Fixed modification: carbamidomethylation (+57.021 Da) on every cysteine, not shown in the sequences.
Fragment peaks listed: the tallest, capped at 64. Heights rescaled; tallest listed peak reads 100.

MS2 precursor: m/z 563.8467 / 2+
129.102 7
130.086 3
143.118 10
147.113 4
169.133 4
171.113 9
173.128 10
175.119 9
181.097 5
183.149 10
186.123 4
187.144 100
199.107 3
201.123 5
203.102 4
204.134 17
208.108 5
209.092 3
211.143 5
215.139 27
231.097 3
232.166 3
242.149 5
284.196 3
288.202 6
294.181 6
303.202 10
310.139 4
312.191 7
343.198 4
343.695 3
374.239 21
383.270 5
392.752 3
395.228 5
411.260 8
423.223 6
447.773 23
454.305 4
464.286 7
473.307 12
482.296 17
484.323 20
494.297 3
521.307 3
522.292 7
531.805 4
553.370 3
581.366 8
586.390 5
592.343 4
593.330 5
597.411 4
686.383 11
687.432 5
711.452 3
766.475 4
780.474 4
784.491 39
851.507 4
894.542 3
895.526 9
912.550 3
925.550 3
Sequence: TLQPTLVAVGK (99%)
PTMs: none
Chemical formula: C51H91N13O15
Monoisotopic mass: 1125.6758 Da
Precursor error: +2.7 ppm
Matched intensity: 69%
Cleavages seen: 9 of 10
Organism: Homo sapiens
Neutral mass: 1125.679 Da
Order taken from the database: T1-L2
Peak identities: a2 (187.144) | y8 (784.491) | b2 (215.139) | y9-H2O(2+) (447.773) | y4 (374.239) | internal-PTLVA (482.296) | y2 (204.134) | y5 (473.307) | internal-VA-CO (143.118) | y3 (303.202) | internal-VA (171.113) | y9-NH3 (895.526) | internal-PTLVAV (581.366) | internal-PTLV (411.260) | y1-H2O (129.102) | internal-PTL (312.191) | b4-NH3 (423.223) | internal-PTL-H2O (294.181) | y7 (687.432) | internal-PT-H2O (181.097) | y6 (586.390) | internal-LQ (242.149) | y1 (147.113) | b3 (343.198) | y2-H2O (186.123) | y8-H2O (766.475) | internal-PT (199.107) | y9-H2O (894.542) | y9 (912.550) | y8(2+) (392.752) | y1-NH3 (130.086) | internal-LVA (284.196)

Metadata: Organism(s): Homo sapiens. The sample: material: urine; clinical group: healthy; extract: protein fraction (ultrafiltration retentate, digested); fraction: fraction 3-5; method: LC-MS/MS, Q Exactive. How were the ions fragmented? By HCD.